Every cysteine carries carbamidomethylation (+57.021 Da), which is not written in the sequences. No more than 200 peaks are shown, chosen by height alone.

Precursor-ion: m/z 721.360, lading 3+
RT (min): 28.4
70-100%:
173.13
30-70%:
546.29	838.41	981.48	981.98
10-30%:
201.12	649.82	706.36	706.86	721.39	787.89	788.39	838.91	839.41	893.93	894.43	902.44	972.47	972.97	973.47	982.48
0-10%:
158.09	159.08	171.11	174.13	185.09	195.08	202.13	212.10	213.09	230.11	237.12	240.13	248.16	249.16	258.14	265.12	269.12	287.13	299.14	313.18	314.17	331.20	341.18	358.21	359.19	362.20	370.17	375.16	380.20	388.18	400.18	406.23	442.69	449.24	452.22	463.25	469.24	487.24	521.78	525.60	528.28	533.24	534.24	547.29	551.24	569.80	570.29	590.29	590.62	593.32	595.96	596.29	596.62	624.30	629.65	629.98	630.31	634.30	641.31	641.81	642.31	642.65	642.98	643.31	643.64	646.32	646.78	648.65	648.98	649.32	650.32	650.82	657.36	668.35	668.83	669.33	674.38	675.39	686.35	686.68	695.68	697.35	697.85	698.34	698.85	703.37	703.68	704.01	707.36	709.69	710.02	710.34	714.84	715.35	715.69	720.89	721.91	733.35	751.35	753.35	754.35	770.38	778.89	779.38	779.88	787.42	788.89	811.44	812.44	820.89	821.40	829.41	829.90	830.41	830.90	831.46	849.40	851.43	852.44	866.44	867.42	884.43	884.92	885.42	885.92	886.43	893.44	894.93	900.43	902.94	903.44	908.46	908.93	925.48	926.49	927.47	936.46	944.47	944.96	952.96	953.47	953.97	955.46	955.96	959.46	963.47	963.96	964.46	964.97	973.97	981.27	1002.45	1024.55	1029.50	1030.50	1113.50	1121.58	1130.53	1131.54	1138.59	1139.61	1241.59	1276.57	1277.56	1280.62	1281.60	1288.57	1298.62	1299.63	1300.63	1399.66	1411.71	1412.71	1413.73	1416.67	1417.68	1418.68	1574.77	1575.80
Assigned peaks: 248.16 y2 +TK, 362.20 y3 +N, 449.24 y4 +S, 546.29 y5 +P, 674.38 y6 +K, 811.44 y7 +H, 406.23 y7++, 925.48 y8 +N, 463.25 y8++, 1024.55 y9 +V, 1138.59 y10 +N, 569.80 y10++, 1298.62 y11 +C, 649.82 y11++, 1411.71 y12 +I, 706.36 y12++, 1574.77 y13 +Y, 787.89 y13++, 838.41 y14++ +T, 902.44 y15++ +Q, 952.96 y16++ +T, 981.48 y17++ +G, 201.12 b2 +SL, 258.14 b3 +G, 359.19 b4 +T, 487.24 b5 +Q, 528.28 y5-H2O, 908.46 y8-NH3, 1280.62 y11-H2O, 1281.60 y11-NH3, 641.31 y11-NH3++, 697.35 y12-H2O++, 697.85 y12-NH3++, 778.89 y13-H2O++, 779.38 y13-NH3++, 829.41 y14-H2O++, 829.90 y14-NH3++, 893.44 y15-H2O++, 893.93 y15-NH3++, 972.47 y17-H2O++, 240.13 b3-H2O, 341.18 b4-H2O, 469.24 b5-H2O, 570.29 b6-H2O, 733.35 b7-H2O, 173.13 a2, 331.20 a4, 715.35 prec-H2O+++, 159.08 int. GT, 171.11 int. LG, 185.09 int. PS, 212.10 int. TQ-H2O, 230.11 int. TQ, 237.12 int. TY-CO, 265.12 int. TY, 269.12 int. GTQ-H2O, 287.13 int. GTQ, 299.14 int. PSN, 313.18 int. KPS, 380.20 int. NHK, 388.18 int. GTQT, 400.18 int. PSNT, 174.13 a2 13C, 202.13 b2 13C, 547.29 y5 13C, 641.81 y11-NH3++ 13C, 650.32 y11++ 13C, 650.82 y11++ 13C2, 675.39 y6 13C, 698.34 y12-NH3++ 13C, 706.86 y12++ 13C, 707.36 y12++ 13C2, 715.69 prec-H2O+++ 13C, 779.88 y13-NH3++ 13C, 788.39 y13++ 13C, 788.89 y13++ 13C2, 812.44 y7 13C, 838.91 y14++ 13C, 839.41 y14++ 13C2, 894.43 y15-NH3++ 13C, 894.93 y15-NH3++ 13C2, 902.94 y15++ 13C, 903.44 y15++ 13C2, 926.49 y8 13C, 953.47 y16++ 13C, 953.97 y16++ 13C2, 972.97 y17-H2O++ 13C, 973.47 y17-H2O++ 13C2, 973.97 y17-H2O++ 13C3, 981.98 y17++ 13C, 982.48 y17++ 13C2, 1139.61 y10 13C, 1299.63 y11 13C, 1300.63 y11 13C2, 1412.71 y12 13C
Peptide: SLGTQTYICNVNHKPSNTK, high
Monoisotopic mass: 2161.0586 Da | Intensity explained: 77% | Backbone bonds with an ion: 16 of 18 | Observed mass: 2161.058 Da

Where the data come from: Sample species: Homo sapiens. The sample: material: serum antibodies; extract: desmoglein affinity column unbound fraction; method: LC-MS/MS, Q Exactive Plus. Acquired with HCD fragmentation.